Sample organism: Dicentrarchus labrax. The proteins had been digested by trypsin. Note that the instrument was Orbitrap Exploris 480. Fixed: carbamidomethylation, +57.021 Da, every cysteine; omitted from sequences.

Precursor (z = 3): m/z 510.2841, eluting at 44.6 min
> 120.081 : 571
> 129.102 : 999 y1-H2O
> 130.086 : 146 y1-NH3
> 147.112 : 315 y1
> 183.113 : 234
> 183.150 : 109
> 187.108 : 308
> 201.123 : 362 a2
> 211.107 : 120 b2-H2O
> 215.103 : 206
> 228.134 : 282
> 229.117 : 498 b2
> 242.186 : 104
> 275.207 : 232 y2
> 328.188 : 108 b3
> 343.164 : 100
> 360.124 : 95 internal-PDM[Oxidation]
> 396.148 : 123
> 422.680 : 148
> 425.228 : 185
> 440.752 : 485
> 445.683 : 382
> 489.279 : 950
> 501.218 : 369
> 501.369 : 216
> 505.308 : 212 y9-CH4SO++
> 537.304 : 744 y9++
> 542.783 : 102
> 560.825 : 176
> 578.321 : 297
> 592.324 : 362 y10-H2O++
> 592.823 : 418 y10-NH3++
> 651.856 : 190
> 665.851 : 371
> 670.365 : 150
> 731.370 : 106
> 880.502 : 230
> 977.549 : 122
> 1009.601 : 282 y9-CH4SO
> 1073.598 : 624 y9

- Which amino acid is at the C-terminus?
  Lysine [K].

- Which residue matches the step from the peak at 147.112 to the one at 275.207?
  A residue mass of 128.095, that of lysine (K), matches the observed gap of 128.095.

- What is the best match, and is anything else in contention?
  LDVQPDM[Oxidation]NVLLKK
Probability: 99%